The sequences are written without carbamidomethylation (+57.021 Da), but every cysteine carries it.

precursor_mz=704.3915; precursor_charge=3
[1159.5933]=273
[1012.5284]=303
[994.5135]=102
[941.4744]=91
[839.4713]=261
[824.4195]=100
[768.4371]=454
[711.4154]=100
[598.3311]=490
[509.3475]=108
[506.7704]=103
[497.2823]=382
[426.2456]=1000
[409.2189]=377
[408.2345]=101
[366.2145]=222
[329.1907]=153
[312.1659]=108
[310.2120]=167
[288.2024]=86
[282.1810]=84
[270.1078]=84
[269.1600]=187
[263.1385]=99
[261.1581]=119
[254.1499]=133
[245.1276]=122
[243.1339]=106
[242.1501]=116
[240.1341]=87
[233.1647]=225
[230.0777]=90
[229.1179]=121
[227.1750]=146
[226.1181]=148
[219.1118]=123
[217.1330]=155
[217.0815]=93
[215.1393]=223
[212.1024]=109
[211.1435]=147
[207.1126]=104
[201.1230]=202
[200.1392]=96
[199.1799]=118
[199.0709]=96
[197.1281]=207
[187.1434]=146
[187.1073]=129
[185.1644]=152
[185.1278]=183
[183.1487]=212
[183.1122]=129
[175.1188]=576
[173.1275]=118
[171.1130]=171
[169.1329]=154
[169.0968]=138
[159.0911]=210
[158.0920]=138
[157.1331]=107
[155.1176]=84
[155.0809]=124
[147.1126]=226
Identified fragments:
y1 +R: 175.12
y3 +PG: 329.19
y4 +P: 426.25
y5 +A: 497.28
y6 +T: 598.33
y7 +L: 711.42
y8 +G: 768.44
y9 +A: 839.47
b2 +ES: 217.08
b10: 1012.53
b10(2+): 506.77
b11 +F: 1159.59
y1-17: 158.09
y3-17: 312.17
y4-18: 408.23
y4-17: 409.22
b2-18: 199.07
b8-18: 824.42
b10-18: 994.51
int PG: 155.08
int IA-28: 157.13
int AP: 169.10
int VA: 171.11
int PI-28: 183.15
int IA: 185.13
int LT-28: 187.14
int LT-18: 197.13
int PI: 211.14
int LT: 215.14
int AF: 219.11
int FI-28: 233.16
int IAG: 242.15
int FI: 261.16
int PIV: 310.21
ID: ESGTEKPIVAFIAGLTAPPGR
How sure: 0.99
Not ruled out: none
Monoisotopic mass: 2110.1423 Da
Mass error: +4.9 ppm
Matched intensity: 66%
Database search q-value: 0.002

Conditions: Cleavage enzyme: trypsin. Fragmentation mode: HCD.